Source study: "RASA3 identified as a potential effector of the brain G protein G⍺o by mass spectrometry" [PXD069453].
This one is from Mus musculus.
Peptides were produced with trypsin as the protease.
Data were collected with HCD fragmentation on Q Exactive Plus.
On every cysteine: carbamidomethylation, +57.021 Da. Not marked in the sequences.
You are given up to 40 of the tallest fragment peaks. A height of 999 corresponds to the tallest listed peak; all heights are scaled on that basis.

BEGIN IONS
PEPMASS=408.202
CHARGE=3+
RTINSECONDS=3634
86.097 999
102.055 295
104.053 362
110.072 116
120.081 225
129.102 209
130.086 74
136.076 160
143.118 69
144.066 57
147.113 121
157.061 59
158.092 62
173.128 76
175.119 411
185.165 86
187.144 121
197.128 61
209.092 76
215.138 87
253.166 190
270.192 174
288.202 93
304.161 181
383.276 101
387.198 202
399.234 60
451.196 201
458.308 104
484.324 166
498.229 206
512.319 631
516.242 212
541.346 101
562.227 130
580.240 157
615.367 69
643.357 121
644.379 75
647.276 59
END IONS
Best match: LRLEMEM(+15.99)ER
P(correct): 99%
Elemental formula: C49H87N15O17S2
Explained intensity: 69%
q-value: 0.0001
Neutral mass: 1221.584 Da
Stretches of unproven order: L1-R2
Fragment assignments: 86.097: immonium L/I | 102.055: immonium E | 104.053: immonium M | 158.092: y1-NH3 | 175.119: y1 | 253.166: b2-NH3 | 270.192: b2 | 304.161: y2 | 383.276: b3 | 387.198: y3-CH4SO | 399.234: internal RLE | 451.196: y3 | 484.324: a4 | 512.319: b4 | 516.242: y4-CH4SO | 562.227: y4-H2O | 580.240: y4 | 615.367: a5 | 643.357: b5 | 647.276: y5-CH4SO